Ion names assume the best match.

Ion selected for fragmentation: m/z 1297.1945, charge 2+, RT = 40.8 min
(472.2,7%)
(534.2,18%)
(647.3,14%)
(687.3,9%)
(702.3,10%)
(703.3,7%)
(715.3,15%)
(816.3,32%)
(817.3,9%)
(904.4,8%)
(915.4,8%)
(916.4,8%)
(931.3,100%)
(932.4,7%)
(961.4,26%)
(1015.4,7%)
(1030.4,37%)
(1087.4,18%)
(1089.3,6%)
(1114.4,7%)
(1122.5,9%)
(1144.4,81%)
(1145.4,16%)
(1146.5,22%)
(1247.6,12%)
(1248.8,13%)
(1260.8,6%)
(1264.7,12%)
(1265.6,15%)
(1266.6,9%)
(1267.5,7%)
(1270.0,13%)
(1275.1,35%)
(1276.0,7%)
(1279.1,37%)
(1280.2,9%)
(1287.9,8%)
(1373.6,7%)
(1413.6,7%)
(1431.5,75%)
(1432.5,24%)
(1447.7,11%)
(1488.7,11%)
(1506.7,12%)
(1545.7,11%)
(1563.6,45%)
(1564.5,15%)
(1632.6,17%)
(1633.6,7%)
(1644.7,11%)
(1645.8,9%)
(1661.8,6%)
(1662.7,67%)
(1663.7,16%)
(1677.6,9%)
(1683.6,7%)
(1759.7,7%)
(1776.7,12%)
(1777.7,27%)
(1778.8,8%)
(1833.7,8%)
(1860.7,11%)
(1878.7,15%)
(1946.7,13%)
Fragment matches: b6 931.3, b9 1144.4, y15 1662.7, y14 1563.6, b7 1030.4, b5 816.3, y16 1777.7, y8 961.4, y10 1146.5, y3 534.2, b8 1087.4, b13 1632.6, y15 M+1 1663.7, b9 M+1 1145.4, y14 M+1 1564.5, b4 715.3, y4 647.3, b17 1946.7, y13 1506.7, y11 1247.6, y14-H2O 1545.7, y15-H2O 1644.7, b11 1447.7, y17-H2O 1860.7, y15-H2O M+1 1645.8, a4 687.3, b5 M+1 817.3, y16 M+1 1778.8, y7 904.4, b16 1833.7, precursor-H2O 2+ 1287.9, b6 M+1 932.4, y16-H2O 1759.7, b2 472.2, b13 M+1 1633.6, a14 1661.8, y9 1089.3
Ranked matches:
* (+229.16)-EIGWTDVGGW(+15.99)TGQGGSILGTK(+229.16) | 90%
Elemental formula: C110[13C]8H183N27[15N]2O36 | Intensity explained: 66% | Precursor neutral mass: 2592.374 Da

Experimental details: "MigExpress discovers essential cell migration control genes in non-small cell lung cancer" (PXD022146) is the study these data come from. Material from Homo sapiens was analysed. Sample details: material: cultured cells (cell lysate); medium: RPMI with 10% FBS. Proteins were cut into peptides with trypsin. MS instrument: Orbitrap Fusion Lumos | fragmentation: CID. Fragment masses are of low resolution, good to about 0.5 m/z.